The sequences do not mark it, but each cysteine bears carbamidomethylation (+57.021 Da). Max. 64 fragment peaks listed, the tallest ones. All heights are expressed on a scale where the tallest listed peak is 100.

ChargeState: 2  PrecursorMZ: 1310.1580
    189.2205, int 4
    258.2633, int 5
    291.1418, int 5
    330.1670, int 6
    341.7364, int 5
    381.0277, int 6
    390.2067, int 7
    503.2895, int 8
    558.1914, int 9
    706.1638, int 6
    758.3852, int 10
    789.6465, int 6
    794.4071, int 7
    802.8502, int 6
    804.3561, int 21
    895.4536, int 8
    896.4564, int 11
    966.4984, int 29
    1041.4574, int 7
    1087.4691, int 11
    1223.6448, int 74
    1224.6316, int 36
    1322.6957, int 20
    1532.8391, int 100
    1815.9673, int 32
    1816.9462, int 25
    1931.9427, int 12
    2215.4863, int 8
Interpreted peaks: 330.17 internal LTD | 390.21 y3 | 503.29 y4 | 794.41 y6 | 804.36 b7 | 895.45 y7 | 966.50 y8 | 1087.47 b10 | 1223.64 y11 | 1322.70 y12 | 1532.84 y14 | 1815.97 y17
Candidate peptides:
- SLLTDCNPADPLVGSIATQYLTNR (0.90)
Mods: only the fixed ones | Elemental formula: C112H183N31O39S | Precursor mass error: +0.2 ppm | Intensity explained: 67% | Source protein: Ubiquitin-conjugating enzyme E2 E3 (UBE2E3, Q969T4) | Position in protein: 168-191 | Neutral mass: 2618.301 Da | Order not shown by the fragments: S1-N7, P8-D10, P11-L12, G14-I16, Q19-Y20, T22-R24

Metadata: Derived from Homo sapiens. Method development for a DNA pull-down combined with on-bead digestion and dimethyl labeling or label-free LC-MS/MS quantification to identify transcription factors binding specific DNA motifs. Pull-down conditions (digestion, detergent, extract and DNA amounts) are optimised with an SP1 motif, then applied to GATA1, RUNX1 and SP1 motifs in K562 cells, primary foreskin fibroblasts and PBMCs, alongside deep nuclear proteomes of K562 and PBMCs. Sample details: strain: K562; treatment: none (nuclear proteome); extract: nuclear extract, FASP digest; method: label-free, SAX fractionation; fraction: SAX pH 6. Which fragmentation method? HCD.